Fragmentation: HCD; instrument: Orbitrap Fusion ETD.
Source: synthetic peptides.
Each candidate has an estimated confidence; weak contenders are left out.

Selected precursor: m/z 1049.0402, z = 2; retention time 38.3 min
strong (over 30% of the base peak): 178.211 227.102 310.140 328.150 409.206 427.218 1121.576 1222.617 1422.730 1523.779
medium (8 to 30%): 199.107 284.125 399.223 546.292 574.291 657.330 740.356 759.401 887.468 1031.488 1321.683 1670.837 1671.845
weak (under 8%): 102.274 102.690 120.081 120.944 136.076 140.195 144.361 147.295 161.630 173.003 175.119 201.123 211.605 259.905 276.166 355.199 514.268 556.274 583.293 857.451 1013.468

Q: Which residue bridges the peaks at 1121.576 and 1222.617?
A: Between the peaks lies a gap of 101.041, matching threonine (T), for which the residue mass is 101.048.

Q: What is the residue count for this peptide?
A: A total of 18 residues.

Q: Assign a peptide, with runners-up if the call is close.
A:
  PETVFTTVTAYQNQQITR - very high, 99%

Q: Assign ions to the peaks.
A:
- y10, 1222.62
- b3, 328.15
- b3-H2O, 310.14
- y13, 1523.78
- b2, 227.10
- b4, 427.22
- y9, 1121.58
- b4-H2O, 409.21
- y12, 1422.73
- y11, 1321.68
- a5, 546.29
- a4, 399.22
- y7, 887.47
- b5, 574.29
- a2, 199.11
- y14, 1670.84
- b6-H2O, 657.33
- y2, 276.17
- y1, 175.12
- b5-H2O, 556.27
- internal TV, 201.12
- imm(Y), 136.08
- imm(F), 120.08